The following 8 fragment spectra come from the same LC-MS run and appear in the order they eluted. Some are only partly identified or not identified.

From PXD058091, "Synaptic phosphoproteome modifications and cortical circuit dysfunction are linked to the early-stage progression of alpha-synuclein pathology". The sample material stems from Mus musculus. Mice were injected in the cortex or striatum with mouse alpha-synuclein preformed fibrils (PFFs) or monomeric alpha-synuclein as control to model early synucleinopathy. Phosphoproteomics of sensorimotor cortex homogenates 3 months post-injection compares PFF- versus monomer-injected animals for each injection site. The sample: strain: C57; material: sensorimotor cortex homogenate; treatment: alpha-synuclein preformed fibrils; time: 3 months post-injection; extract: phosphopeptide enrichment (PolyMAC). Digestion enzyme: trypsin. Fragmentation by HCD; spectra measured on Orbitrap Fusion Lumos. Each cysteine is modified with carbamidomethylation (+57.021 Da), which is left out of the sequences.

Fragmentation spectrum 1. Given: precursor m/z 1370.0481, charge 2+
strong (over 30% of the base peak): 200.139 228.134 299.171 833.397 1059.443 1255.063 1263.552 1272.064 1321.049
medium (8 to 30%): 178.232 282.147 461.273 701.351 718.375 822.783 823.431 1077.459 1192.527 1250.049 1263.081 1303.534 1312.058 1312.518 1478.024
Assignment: NLAKPGVTSTS[Phospho]DS[Phospho]EDEDDQEGEKK
Posterior probability: 20%
Lower-ranked matches: NLAKPGVTS[Phospho]TSDS[Phospho]EDEDDQEGEKK, probability 15%; NLAKPGVTS[Phospho]TS[Phospho]DSEDEDDQEGEKK, probability 10%; NLAKPGVTST[Phospho]SDS[Phospho]EDEDDQEGEKK, probability 10%
Peak labels under the best match: 200.139 -> a2, 228.134 -> b2, 282.147 -> b3-NH3, 299.171 -> b3, 461.273 -> y4, 701.351 -> y6-NH3, 718.375 -> y6, 833.397 -> y7, 1059.443 -> y9-H2O, 1077.459 -> y9, 1303.534 -> y11-H2O, 1321.049 -> precursor-H3PO4(2+)

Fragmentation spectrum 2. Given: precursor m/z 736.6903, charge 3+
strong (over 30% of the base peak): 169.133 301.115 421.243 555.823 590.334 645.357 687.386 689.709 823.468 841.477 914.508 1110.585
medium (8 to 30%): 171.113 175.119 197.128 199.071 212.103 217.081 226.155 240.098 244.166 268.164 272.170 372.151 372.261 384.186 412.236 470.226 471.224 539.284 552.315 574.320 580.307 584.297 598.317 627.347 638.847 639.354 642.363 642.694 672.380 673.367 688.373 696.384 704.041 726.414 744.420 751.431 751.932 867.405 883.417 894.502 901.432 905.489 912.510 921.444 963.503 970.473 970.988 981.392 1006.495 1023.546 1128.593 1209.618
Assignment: VADGQIS[Phospho]TEVSEAPVASDKPK
Posterior probability: 55%
Lower-ranked matches: VADGQIST[Phospho]EVSEAPVASDKPK, probability 30%; VADGQISTEVS[Phospho]EAPVASDKPK, probability 10%
Peak labels under the best match: 169.133 -> internal PV-CO, 171.113 -> b2, 197.128 -> internal PV, 199.071 -> internal SE-H2O, 217.081 -> internal SE, 226.155 -> y2-H2O, 244.166 -> y2, 268.164 -> internal APV, 301.115 -> internal DGQ, 372.151 -> internal ADGQ, 372.261 -> y3, 412.236 -> y8-H2O(2+), 421.243 -> y8(2+), 470.226 -> internal PVASD, 471.224 -> b5, 574.320 -> y5, 598.317 -> internal PVASDK, 627.347 -> y6-H2O, 645.357 -> y6, 726.414 -> y7-H2O, 744.420 -> y7, 823.468 -> y8-H2O, 841.477 -> y8, 883.417 -> b9-H3PO4, 894.502 -> y9-H2O, 912.510 -> y9, 981.392 -> b9, 1023.546 -> y10-H2O, 1110.585 -> y11-H2O, 1128.593 -> y11

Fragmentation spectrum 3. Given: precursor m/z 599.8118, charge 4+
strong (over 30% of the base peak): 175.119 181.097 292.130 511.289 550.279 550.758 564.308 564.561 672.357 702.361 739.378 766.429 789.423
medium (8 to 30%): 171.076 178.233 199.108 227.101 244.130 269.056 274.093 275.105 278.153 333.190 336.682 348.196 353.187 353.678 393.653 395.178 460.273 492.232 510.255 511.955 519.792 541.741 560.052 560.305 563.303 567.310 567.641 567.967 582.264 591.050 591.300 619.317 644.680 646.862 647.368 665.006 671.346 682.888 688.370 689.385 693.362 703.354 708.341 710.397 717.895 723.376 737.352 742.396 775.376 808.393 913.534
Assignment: TS[Phospho]PVKSNAPAAHLEIKPDELAK
Posterior probability: 65%
Lower-ranked matches: T[Phospho]SPVKSNAPAAHLEIKPDELAK, probability 20%; TSPVKS[Phospho]NAPAAHLEIKPDELAK, probability 5%
Protein match: SPATS2-like protein (Spats2l, Q91WJ7)
Peak labels under the best match: 171.076 -> b2-H3PO4, 269.056 -> b2, 336.682 -> y6(2+), 348.196 -> y9(3+), 460.273 -> y4, 511.289 -> y14(3+), 619.317 -> internal PAAHLE, 644.680 -> y18(3+), 646.862 -> y11(2+), 647.368 -> y11(2+) 13C, 672.357 -> y6, 693.362 -> b14-H3PO4(2+), 717.895 -> y13(2+), 766.429 -> y14(2+), 913.534 -> y8

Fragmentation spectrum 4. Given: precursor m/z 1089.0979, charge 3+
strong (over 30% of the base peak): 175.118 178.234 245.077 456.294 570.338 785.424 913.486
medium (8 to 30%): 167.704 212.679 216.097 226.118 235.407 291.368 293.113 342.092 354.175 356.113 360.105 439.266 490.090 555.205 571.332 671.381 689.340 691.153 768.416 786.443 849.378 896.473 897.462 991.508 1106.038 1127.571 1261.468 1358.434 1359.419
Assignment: APQQYS[Phospho]EDEDDYEDEDEDVQNTNPAIR
Posterior probability: 50%
Lower-ranked matches: APQQY[Phospho]SEDEDDYEDEDEDVQNTNPAIR, probability 35%
Protein match: Ubiquitin carboxyl-terminal hydrolase BAP1 (Bap1, Q99PU7)
Peak labels under the best match: 175.118 -> y1, 216.097 -> internal NT, 226.118 -> internal PQ, 245.077 -> internal ED, 293.113 -> internal YE, 342.092 -> internal DED-H2O, 354.175 -> internal PQQ, 360.105 -> internal DED, 439.266 -> y4-NH3, 456.294 -> y4, 570.338 -> y5, 671.381 -> y6, 785.424 -> y7, 896.473 -> y8-NH3, 913.486 -> y8, 1127.571 -> y10, 1358.434 -> b11

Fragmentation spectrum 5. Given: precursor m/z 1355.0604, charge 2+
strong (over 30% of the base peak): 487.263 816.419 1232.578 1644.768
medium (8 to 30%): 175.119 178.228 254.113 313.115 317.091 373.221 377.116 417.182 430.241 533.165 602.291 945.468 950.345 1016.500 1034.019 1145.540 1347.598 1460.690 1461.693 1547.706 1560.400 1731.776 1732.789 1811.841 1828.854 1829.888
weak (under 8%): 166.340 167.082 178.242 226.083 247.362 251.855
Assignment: SSCSEYS[Phospho]PSPSLDSEAETLDGGPTR
Posterior probability: 40%
Lower-ranked matches: SSCS[Phospho]EYSPSPSLDSEAETLDGGPTR, probability 20%; SS[Phospho]CSEYSPSPSLDSEAETLDGGPTR, probability 15%; S[Phospho]SCSEYSPSPSLDSEAETLDGGPTR, probability 5%
Protein match: Protein bassoon (Bsn, O88737)
Peak labels under the best match: 175.119 -> y1, 317.091 -> b3-H2O, 373.221 -> y3, 430.241 -> y4, 487.263 -> y5, 533.165 -> b5-H2O, 602.291 -> y6, 816.419 -> y8, 945.468 -> y9, 1016.500 -> y10, 1145.540 -> y11, 1232.578 -> y12, 1347.598 -> y13, 1460.690 -> y14, 1461.693 -> y14 13C, 1547.706 -> y15, 1644.768 -> y16, 1811.841 -> y18-NH3, 1828.854 -> y18

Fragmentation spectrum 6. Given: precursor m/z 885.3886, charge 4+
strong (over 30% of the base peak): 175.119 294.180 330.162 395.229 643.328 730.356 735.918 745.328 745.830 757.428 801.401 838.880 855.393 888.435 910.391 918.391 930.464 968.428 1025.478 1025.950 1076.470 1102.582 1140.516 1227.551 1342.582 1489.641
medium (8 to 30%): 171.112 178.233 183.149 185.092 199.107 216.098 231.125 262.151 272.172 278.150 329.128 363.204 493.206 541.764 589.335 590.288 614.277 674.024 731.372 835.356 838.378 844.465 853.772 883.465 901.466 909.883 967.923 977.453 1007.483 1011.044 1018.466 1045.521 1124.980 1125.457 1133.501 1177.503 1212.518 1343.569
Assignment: TPLT[Phospho]PPPASGTSSNTDVCSVFDSDHSASPFHSR
Posterior probability: 60%
Lower-ranked matches: T[Phospho]PLTPPPASGTSSNTDVCSVFDSDHSASPFHSR, probability 35%
Peak labels under the best match: 171.112 -> a2, 175.119 -> y1, 185.092 -> internal SP, 199.107 -> b2, 216.098 -> internal NT, 262.151 -> y2, 294.180 -> b3-H2O, 363.204 -> internal PPPA, 395.229 -> b4-H3PO4, 493.206 -> b4, 589.335 -> b6-H3PO4, 614.277 -> y11(2+), 643.328 -> y5, 730.356 -> y6, 745.328 -> y13(2+), 745.830 -> y13(2+) 13C, 757.428 -> b8-H3PO4, 801.401 -> y7, 838.378 -> y15(2+), 838.880 -> y15(2+) 13C, 844.465 -> b9-H3PO4, 855.393 -> b8, 888.435 -> y8, 901.466 -> b10-H3PO4, 909.883 -> y16-NH3(2+), 910.391 -> y16-NH3(2+) 13C, 918.391 -> y16(2+), 967.923 -> y17(2+), 968.428 -> y17(2+) 13C, 1007.483 -> y9-H2O, 1025.478 -> y9, 1140.516 -> y10, 1227.551 -> y11, 1342.582 -> y12, 1489.641 -> b15

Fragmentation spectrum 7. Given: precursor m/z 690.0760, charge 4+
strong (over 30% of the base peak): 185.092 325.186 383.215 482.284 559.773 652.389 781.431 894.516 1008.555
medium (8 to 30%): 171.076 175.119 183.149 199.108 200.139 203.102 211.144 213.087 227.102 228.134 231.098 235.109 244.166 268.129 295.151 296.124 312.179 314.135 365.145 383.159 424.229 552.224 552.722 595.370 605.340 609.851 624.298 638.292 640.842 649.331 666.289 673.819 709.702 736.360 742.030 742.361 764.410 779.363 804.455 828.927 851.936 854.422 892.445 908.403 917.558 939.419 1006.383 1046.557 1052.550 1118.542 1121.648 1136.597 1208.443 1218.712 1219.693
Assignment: ETTSDPSRT[Phospho]PEEEPLNLEGLVAHR
Posterior probability: 40%
Lower-ranked matches: ETTSDPS[Phospho]RTPEEEPLNLEGLVAHR, probability 30%; ETTS[Phospho]DPSRTPEEEPLNLEGLVAHR, probability 15%; ETT[Phospho]SDPSRTPEEEPLNLEGLVAHR, probability 10%
Protein match: Tensin-1 (Tns1, E9Q0S6)
Peak labels under the best match: 175.119 -> y1, 183.149 -> internal PL-CO, 185.092 -> internal PS, 199.108 -> internal PE-CO, 200.139 -> internal LN-CO, 203.102 -> a2, 211.144 -> internal PL, 213.087 -> b2-H2O, 227.102 -> internal PE, 228.134 -> internal LN, 231.098 -> b2, 295.151 -> y2-NH3, 312.179 -> y2, 314.135 -> b3-H2O, 325.186 -> internal PLN, 383.215 -> y3, 482.284 -> y4, 595.370 -> y5, 609.851 -> y11(2+), 652.389 -> y6, 742.030 -> y19(3+), 742.361 -> y19(3+) 13C, 764.410 -> y7-NH3, 781.431 -> y7, 851.936 -> y15(2+), 894.516 -> y8, 1008.555 -> y9, 1121.648 -> y10

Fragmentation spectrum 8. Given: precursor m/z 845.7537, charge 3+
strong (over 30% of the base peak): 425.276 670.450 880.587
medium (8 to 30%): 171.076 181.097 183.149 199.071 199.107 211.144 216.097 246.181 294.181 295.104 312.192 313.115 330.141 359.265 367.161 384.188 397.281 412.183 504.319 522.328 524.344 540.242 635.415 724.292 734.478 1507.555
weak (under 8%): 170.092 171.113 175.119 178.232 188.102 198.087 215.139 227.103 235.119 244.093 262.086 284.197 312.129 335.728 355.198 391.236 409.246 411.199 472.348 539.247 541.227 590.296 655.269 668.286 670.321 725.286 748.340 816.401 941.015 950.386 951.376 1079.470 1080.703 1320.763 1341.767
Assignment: QSNVEDS[Phospho]PEKTCSIPIPTIIVK
Posterior probability: 85%
Formula: C106H180N27O40PS | Protein match: SH3 and multiple ankyrin repeat domains protein 2 (Shank2, Q80Z38)
Peak labels: 171.113 -> internal PT-CO, 181.097 -> internal PT-H2O, 183.149 -> internal IP-CO, 188.102 -> a2, 198.087 -> b2-H2O, 199.071 -> b2-NH3, 199.107 -> internal PT, 211.144 -> internal IP, 215.139 -> internal TI, 216.097 -> b2, 227.103 -> internal PE, 246.181 -> y2, 262.086 -> internal TC, 294.181 -> internal IPT-H2O, 312.129 -> b3-H2O, 312.192 -> internal IPT, 313.115 -> b3-NH3, 330.141 -> b3, 335.728 -> y6(2+), 355.198 -> internal PEK, 359.265 -> y3, 409.246 -> internal PIPT, 411.199 -> b4-H2O, 412.183 -> b4-NH3, 425.276 -> internal IPTI, 472.348 -> y4, 522.328 -> internal PIPTI, 524.344 -> internal PTIIV, 540.242 -> b5-H2O, 541.227 -> b5-NH3, 635.415 -> internal PIPTII, 655.269 -> b6-H2O, 670.450 -> y6, 880.587 -> y8, 1080.703 -> y10, 1341.767 -> y12